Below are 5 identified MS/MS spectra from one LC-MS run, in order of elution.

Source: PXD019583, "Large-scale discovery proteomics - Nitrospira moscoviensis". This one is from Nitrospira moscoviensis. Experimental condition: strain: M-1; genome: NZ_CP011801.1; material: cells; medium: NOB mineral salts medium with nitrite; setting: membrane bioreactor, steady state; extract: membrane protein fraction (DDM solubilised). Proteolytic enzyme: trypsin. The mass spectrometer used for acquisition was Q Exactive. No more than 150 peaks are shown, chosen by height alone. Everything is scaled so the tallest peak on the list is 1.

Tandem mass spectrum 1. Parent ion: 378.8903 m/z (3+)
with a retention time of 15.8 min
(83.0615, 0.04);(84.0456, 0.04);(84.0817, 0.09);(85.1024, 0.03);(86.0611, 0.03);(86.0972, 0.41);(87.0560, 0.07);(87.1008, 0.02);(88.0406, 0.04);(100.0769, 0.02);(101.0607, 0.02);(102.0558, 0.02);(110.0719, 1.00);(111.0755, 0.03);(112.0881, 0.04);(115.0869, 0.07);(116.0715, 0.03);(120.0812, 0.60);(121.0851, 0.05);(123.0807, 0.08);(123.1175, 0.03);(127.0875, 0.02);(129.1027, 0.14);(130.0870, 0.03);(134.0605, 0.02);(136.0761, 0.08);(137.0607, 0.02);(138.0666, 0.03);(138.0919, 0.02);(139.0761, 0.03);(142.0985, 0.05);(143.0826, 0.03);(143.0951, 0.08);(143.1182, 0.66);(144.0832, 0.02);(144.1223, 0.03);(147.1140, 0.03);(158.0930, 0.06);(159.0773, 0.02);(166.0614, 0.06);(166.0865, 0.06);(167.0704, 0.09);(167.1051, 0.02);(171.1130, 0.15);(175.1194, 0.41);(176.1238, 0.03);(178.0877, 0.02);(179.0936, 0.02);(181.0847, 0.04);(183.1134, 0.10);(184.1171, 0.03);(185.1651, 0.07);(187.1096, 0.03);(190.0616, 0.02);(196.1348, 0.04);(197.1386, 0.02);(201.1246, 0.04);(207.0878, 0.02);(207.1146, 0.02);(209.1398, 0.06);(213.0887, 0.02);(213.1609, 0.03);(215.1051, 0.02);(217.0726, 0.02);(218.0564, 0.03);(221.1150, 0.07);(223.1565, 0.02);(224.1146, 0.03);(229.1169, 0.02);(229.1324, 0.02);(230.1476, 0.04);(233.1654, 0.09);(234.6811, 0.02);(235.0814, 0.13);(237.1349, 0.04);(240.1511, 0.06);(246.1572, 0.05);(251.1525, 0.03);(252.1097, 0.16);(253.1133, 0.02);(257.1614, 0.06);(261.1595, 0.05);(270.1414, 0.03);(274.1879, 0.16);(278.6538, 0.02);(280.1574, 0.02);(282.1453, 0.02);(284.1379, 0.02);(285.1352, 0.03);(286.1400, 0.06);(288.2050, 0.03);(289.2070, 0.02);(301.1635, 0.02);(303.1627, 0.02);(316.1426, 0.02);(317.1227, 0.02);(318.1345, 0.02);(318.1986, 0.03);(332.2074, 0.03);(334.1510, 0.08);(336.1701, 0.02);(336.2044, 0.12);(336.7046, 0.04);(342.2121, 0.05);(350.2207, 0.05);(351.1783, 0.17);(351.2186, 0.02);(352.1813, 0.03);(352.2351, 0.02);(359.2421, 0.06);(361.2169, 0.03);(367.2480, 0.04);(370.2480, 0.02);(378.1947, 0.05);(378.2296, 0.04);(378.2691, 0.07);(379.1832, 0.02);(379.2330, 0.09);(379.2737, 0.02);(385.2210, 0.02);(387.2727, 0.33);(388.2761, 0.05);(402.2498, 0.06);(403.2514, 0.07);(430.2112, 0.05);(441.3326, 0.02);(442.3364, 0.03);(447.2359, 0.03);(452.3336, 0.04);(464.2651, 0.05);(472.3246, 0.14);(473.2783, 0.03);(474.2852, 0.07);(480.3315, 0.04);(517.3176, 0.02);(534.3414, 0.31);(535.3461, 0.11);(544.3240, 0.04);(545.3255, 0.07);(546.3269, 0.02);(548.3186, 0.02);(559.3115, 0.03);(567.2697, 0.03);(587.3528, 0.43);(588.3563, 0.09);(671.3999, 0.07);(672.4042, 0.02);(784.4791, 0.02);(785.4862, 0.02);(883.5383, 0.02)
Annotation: {"175.12": "y1", "274.19": "y2", "387.27": "y3", "534.34": "y4", "671.40": "y5", "336.20": "y5^2", "784.48": "y6", "252.11": "b2", "351.18": "b3", "464.27": "b4", "301.16": "b5^2", "158.09": "y1-NH3", "257.16": "y2-NH3", "370.25": "y3-NH3", "517.32": "y4-NH3", "235.08": "b2-NH3", "334.15": "b3-NH3", "447.24": "b4-NH3", "87.06": "a1", "224.11": "a2", "185.17": "internal-VI-CO", "209.14": "internal-HV-CO", "213.16": "internal-VI", "223.16": "internal-IH-CO", "233.17": "internal-FL-CO", "237.13": "internal-HV", "251.15": "internal-IH", "261.16": "internal-FL", "285.14": "internal-HF", "350.22": "internal-HVI", "86.10": "imm(L/I)", "110.07": "imm(H)", "112.09": "imm(R-NH3)", "120.08": "imm(F)", "87.10": "imm(L/I) M+1", "111.08": "imm(H) M+1", "121.09": "imm(F) M+1", "176.12": "y1 M+1", "253.11": "b2 M+1", "336.70": "y5^2 M+1", "352.18": "b3 M+1", "388.28": "y3 M+1", "535.35": "y4 M+1", "672.40": "y5 M+1", "785.49": "y6 M+1"}
Proposed sequence: NHVIHFLVR
Reliability: 0.99
Organism: Nitrospira moscoviensis

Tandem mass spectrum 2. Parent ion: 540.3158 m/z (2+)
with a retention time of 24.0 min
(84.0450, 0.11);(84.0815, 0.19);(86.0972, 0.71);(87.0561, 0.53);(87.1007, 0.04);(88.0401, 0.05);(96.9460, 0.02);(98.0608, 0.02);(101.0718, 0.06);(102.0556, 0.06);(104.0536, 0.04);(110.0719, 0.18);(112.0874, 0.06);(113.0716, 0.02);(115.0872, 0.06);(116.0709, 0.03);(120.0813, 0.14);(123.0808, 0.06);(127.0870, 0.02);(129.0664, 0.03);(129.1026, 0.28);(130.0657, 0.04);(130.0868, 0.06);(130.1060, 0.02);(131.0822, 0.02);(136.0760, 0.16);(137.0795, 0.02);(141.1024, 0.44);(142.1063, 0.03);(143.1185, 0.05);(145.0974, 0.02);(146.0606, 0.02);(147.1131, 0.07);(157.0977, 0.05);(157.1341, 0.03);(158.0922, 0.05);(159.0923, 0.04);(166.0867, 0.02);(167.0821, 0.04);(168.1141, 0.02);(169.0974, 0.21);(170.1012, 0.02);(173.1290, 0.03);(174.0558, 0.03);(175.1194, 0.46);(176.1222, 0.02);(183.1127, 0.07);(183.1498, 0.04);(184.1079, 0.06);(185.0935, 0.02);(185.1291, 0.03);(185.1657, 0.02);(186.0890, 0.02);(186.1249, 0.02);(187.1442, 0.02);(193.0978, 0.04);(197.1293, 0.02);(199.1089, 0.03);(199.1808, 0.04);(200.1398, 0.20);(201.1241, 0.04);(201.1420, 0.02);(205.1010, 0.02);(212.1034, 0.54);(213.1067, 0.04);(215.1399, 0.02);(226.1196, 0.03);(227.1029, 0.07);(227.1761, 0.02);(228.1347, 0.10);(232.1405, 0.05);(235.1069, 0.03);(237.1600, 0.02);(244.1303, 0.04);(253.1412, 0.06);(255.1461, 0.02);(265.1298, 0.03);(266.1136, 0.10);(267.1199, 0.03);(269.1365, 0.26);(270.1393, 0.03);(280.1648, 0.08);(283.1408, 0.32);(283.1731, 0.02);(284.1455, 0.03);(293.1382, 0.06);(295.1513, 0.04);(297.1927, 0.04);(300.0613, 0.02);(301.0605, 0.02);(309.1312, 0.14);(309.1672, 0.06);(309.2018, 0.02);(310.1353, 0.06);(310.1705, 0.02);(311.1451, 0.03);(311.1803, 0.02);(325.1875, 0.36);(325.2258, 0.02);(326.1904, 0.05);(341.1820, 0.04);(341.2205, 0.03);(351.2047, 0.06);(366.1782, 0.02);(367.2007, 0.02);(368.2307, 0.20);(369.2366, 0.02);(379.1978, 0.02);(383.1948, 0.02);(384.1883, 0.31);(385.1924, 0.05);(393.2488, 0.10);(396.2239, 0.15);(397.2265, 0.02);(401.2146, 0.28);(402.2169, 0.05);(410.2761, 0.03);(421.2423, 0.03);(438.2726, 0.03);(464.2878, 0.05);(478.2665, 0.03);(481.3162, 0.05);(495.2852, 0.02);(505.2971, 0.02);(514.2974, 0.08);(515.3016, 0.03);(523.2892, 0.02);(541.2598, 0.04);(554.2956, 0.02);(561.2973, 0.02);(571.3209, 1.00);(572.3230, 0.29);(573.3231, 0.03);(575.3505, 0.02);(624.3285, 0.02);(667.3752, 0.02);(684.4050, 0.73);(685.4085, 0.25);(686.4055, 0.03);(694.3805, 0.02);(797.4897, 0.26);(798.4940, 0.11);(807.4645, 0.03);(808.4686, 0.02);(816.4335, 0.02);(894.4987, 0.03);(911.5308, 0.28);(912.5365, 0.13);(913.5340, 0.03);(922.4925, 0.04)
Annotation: {"175.12": "y1", "401.21": "y3", "514.30": "y4", "571.32": "y5", "684.41": "y6", "797.49": "y7", "911.53": "y8", "169.10": "b2", "283.14": "b3", "396.22": "b4", "158.09": "y1-NH3", "384.19": "y3-NH3", "554.30": "y5-NH3", "667.38": "y6-NH3", "894.50": "y8-NH3", "265.13": "b3-H2O", "266.11": "b3-NH3", "379.20": "b4-NH3", "141.10": "a2", "255.15": "a3", "368.23": "a4", "184.11": "internal-PN-CO", "199.11": "internal-PE-CO", "199.18": "internal-LL-CO", "200.14": "internal-NL-CO", "212.10": "internal-PN", "227.10": "internal-PE", "227.18": "internal-LL", "228.13": "internal-NL", "325.19": "internal-PNL", "341.22": "internal-NLL", "438.27": "internal-PNLL", "84.05": "imm(E-H2O)", "86.10": "imm(L/I)", "87.06": "imm(N)", "102.06": "imm(E)", "112.09": "imm(R-NH3)", "87.10": "imm(L/I) M+1", "142.11": "a2 M+1", "170.10": "b2 M+1", "176.12": "y1 M+1", "201.14": "internal-NL-CO M+1", "213.11": "internal-PN M+1", "267.12": "b3-NH3 M+1", "284.15": "b3 M+1", "326.19": "internal-PNL M+1", "369.24": "a4 M+1", "385.19": "y3-NH3 M+1", "397.23": "b4 M+1", "402.22": "y3 M+1", "515.30": "y4 M+1", "572.32": "y5 M+1", "573.32": "y5 M+2", "685.41": "y6 M+1", "686.41": "y6 M+2", "798.49": "y7 M+1", "912.54": "y8 M+1", "913.53": "y8 M+2"}
Proposed sequence: APNLLGLPER
Reliability: 0.99
Organism: Nitrospira moscoviensis

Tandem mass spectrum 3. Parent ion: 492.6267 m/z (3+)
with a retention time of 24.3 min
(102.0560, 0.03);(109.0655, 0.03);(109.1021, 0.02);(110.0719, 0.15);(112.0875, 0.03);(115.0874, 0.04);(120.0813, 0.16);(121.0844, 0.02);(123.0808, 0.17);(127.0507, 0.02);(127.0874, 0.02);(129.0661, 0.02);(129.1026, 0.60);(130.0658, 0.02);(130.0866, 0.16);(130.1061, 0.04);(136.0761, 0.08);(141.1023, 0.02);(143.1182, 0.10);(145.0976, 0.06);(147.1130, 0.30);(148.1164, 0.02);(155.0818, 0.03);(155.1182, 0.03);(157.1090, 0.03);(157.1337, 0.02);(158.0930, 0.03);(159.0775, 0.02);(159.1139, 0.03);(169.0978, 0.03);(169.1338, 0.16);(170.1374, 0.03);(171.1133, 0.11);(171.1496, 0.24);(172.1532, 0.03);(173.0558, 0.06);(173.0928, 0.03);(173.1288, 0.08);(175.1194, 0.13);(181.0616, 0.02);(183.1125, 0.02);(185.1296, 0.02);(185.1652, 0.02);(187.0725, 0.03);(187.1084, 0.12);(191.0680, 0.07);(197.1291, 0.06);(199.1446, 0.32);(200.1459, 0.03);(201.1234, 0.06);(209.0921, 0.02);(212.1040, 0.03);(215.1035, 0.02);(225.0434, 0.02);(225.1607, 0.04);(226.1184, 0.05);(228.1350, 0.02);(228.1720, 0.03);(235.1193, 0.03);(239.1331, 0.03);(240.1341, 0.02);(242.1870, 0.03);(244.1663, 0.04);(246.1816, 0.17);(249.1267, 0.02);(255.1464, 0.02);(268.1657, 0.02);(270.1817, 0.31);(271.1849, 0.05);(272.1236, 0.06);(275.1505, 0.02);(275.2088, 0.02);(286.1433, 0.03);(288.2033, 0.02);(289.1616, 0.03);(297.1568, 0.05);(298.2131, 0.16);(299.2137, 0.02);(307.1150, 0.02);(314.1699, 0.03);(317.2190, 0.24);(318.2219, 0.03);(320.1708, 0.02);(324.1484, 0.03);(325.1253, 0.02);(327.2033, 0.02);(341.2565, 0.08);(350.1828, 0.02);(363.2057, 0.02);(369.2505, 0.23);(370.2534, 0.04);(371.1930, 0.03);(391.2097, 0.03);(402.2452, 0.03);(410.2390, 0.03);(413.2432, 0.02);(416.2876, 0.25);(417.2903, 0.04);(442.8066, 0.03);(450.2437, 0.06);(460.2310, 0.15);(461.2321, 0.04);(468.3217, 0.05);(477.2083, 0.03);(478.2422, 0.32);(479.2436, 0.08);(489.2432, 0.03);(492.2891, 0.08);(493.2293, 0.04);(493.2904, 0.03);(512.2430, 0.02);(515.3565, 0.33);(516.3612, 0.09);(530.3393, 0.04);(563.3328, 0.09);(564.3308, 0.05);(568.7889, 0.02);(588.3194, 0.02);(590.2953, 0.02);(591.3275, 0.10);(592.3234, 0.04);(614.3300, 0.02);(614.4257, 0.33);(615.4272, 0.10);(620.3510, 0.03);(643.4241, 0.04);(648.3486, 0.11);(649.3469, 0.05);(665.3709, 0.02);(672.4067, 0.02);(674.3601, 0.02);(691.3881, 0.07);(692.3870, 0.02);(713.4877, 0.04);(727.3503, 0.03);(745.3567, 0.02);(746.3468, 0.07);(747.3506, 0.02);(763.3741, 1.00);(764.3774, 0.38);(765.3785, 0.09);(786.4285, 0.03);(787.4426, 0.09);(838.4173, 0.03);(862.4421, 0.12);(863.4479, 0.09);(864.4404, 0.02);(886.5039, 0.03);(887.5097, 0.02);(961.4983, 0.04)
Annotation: {"147.11": "y1", "246.18": "y2", "317.22": "y3", "159.11": "y3^2", "416.29": "y4", "515.36": "y5", "614.43": "y6", "713.49": "y7", "320.17": "b2", "391.21": "b3", "478.24": "b4", "591.33": "b5", "648.35": "b6", "763.37": "b7", "862.44": "b8", "129.10": "y1-H2O", "130.09": "y1-NH3", "228.17": "y2-H2O", "460.23": "b4-H2O", "746.35": "b7-NH3", "450.24": "a4", "563.33": "a5", "620.35": "a6", "143.12": "internal-LG-CO", "159.08": "internal-AS", "171.11": "internal-LG", "171.15": "internal-VV-CO", "173.06": "internal-GD", "173.13": "internal-SL-CO", "183.11": "internal-SL-H2O", "187.11": "internal-DV-CO", "199.14": "internal-VV", "201.12": "internal-SL", "215.10": "internal-DV", "270.18": "internal-VVA", "272.12": "internal-GDV", "298.21": "internal-VVV", "314.17": "internal-DVV", "369.25": "internal-VVVA", "371.19": "internal-GDVV", "413.24": "internal-DVVV", "112.09": "imm(R-NH3)", "136.08": "imm(Y)", "130.11": "y1-H2O M+1", "148.12": "y1 M+1", "172.15": "internal-VV-CO M+1", "200.15": "internal-VV M+1", "271.18": "internal-VVA M+1", "299.21": "internal-VVV M+1", "318.22": "y3 M+1", "370.25": "internal-VVVA M+1", "417.29": "y4 M+1", "461.23": "b4-H2O M+1", "479.24": "b4 M+1", "516.36": "y5 M+1", "564.33": "a5 M+1", "615.43": "y6 M+1", "649.35": "b6 M+1", "747.35": "b7-NH3 M+1", "764.38": "b7 M+1", "765.38": "b7 M+2", "863.45": "b8 M+1"}
Proposed sequence: RYASLGDVVVVAVK
Reliability: 0.99
Organism: Nitrospira moscoviensis

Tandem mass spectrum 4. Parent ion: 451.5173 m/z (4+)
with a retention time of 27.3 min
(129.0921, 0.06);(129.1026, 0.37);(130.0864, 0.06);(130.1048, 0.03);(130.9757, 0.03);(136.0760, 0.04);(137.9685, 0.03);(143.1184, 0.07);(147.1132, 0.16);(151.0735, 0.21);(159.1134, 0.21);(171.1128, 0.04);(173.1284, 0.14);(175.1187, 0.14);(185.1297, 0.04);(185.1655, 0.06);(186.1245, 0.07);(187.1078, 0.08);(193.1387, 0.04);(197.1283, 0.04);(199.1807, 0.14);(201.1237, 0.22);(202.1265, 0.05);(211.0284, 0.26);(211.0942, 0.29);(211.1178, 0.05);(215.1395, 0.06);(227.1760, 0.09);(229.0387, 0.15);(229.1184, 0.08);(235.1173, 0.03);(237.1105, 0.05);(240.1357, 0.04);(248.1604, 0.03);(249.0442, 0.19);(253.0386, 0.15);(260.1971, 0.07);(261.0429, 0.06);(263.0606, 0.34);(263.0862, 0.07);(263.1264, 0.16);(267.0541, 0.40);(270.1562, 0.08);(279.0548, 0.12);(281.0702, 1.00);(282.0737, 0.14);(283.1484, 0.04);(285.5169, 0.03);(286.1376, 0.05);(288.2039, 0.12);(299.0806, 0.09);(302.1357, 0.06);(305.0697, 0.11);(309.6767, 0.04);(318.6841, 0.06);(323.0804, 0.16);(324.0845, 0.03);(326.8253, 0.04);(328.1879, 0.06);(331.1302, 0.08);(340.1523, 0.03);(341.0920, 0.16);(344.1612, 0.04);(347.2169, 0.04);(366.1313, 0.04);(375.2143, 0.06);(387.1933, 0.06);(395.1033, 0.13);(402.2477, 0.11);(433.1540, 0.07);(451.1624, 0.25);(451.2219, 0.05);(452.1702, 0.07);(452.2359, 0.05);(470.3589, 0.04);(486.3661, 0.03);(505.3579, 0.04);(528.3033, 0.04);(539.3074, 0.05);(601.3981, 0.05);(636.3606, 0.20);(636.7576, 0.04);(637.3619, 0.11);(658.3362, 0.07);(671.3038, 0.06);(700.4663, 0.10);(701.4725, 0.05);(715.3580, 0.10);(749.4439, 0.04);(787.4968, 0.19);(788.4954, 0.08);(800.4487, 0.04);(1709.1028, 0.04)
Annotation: {"175.12": "y1", "402.25": "y4", "539.31": "y5", "270.16": "y5^2", "636.36": "y6", "318.68": "y6^2", "749.44": "y7", "375.21": "b3", "658.34": "b6", "715.36": "b7", "211.12": "b2-NH3", "347.22": "a3", "637.36": "y6 M+1"}
Proposed sequence: ARFPADGLLLLPHGVAR
Reliability: 0.90
Organism: Nitrospira moscoviensis

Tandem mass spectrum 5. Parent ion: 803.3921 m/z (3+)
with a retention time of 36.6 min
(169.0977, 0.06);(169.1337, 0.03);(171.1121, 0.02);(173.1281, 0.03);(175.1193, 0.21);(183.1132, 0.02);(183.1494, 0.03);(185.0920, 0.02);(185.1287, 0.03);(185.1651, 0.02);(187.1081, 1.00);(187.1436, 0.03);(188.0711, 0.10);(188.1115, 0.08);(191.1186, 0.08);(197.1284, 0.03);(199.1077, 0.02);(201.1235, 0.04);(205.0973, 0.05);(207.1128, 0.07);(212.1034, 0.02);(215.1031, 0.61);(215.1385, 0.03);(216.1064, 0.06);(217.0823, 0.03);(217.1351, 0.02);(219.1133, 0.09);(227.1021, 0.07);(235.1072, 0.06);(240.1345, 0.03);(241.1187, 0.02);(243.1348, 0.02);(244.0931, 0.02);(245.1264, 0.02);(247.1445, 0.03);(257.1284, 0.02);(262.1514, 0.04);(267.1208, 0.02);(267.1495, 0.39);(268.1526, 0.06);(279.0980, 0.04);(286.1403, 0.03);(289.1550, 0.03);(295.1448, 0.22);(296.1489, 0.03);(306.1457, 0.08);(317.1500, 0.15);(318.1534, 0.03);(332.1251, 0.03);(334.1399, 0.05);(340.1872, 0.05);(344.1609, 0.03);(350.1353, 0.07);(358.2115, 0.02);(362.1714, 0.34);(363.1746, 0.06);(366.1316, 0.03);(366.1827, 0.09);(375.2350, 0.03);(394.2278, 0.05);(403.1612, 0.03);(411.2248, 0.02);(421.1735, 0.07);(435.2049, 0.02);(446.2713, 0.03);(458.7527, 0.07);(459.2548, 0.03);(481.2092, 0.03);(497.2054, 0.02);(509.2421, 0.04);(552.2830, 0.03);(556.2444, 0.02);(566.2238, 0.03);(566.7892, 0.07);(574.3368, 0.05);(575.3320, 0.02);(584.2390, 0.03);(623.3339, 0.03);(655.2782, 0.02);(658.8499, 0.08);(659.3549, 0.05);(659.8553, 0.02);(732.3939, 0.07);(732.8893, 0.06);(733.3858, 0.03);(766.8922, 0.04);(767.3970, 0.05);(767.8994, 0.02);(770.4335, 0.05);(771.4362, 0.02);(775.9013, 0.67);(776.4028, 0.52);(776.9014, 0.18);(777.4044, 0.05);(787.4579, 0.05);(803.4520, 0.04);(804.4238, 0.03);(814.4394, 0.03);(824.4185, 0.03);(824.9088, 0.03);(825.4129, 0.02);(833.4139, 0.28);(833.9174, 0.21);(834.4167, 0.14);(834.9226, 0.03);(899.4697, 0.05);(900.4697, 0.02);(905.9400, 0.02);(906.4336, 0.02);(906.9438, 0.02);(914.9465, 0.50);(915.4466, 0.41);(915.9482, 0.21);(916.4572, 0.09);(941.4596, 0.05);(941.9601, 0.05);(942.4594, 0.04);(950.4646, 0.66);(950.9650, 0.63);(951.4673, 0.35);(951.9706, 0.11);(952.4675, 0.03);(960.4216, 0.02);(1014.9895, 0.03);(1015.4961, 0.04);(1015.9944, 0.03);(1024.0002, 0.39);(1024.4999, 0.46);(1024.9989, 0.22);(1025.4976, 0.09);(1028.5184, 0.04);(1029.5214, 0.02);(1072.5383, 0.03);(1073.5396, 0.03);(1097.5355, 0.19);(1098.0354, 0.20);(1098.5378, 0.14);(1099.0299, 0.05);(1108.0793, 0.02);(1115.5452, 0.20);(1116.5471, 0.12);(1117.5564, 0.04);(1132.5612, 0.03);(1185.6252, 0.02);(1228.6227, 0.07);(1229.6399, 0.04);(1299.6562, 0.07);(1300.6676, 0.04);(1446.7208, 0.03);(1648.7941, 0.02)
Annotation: {"175.12": "y1", "262.15": "y2", "375.24": "y3", "446.27": "y4", "574.34": "y5", "787.46": "y7", "394.23": "y7^2", "458.75": "y8^2", "566.79": "y10^2", "623.33": "y11^2", "658.85": "y12^2", "775.90": "y14^2", "833.41": "y15^2", "914.95": "y16^2", "950.46": "y17^2", "1024.00": "y18^2", "1097.54": "y19^2", "215.10": "b2", "362.17": "b3", "509.24": "b4", "245.13": "y2-NH3", "358.21": "y3-NH3", "770.43": "y7-NH3", "899.47": "y8-NH3", "1028.52": "y9-NH3", "1115.55": "y10-NH3", "1228.62": "y11-NH3", "1299.66": "y12-NH3", "766.89": "y14-H2O^2", "1648.79": "y15-NH3", "824.91": "y15-NH3^2", "905.94": "y16-H2O^2", "941.46": "y17-H2O^2", "1014.99": "y18-H2O^2", "344.16": "b3-H2O", "187.11": "a2", "173.13": "internal-IS-CO", "183.11": "internal-IS-H2O", "185.13": "internal-AI", "191.12": "internal-FA-CO", "201.12": "internal-IS", "207.11": "internal-AY-CO", "217.08": "internal-SE", "219.11": "internal-FA", "235.11": "internal-AY", "247.14": "internal-VF", "267.15": "internal-FF-CO", "279.10": "internal-YD", "295.14": "internal-FF", "306.15": "internal-SFA", "350.14": "internal-AYD", "366.13": "internal-YDS", "366.18": "internal-FFA", "421.17": "internal-DSFA", "497.21": "internal-FAYD", "188.11": "a2 M+1", "216.11": "b2 M+1", "268.15": "internal-FF-CO M+1", "296.15": "internal-FF M+1", "363.17": "b3 M+1", "459.25": "y8^2 M+1", "659.35": "y12^2 M+1", "659.86": "y12^2 M+2", "767.40": "y14-H2O^2 M+1", "767.90": "y14-H2O^2 M+2", "771.44": "y7-NH3 M+1", "776.40": "y14^2 M+1", "776.90": "y14^2 M+2", "777.40": "y14^2 M+3", "825.41": "y15-NH3^2 M+1", "833.92": "y15^2 M+1", "834.42": "y15^2 M+2", "834.92": "y15^2 M+3", "900.47": "y8-NH3 M+1", "906.43": "y16-H2O^2 M+1", "915.45": "y16^2 M+1", "915.95": "y16^2 M+2", "916.46": "y16^2 M+3", "941.96": "y17-H2O^2 M+1", "942.46": "y17-H2O^2 M+2", "950.97": "y17^2 M+1", "951.47": "y17^2 M+2", "951.97": "y17^2 M+3", "1015.50": "y18-H2O^2 M+1", "1015.99": "y18-H2O^2 M+2", "1024.50": "y18^2 M+1", "1025.00": "y18^2 M+2", "1025.50": "y18^2 M+3", "1029.52": "y9-NH3 M+1", "1098.04": "y19^2 M+1", "1098.54": "y19^2 M+2", "1099.03": "y19^2 M+3", "1116.55": "y10-NH3 M+1", "1117.56": "y10-NH3 M+2", "1300.67": "y12-NH3 M+1"}
Proposed sequence: DVFFAYDSFAISEEGRQALSR
Reliability: 0.99
Organism: Nitrospira moscoviensis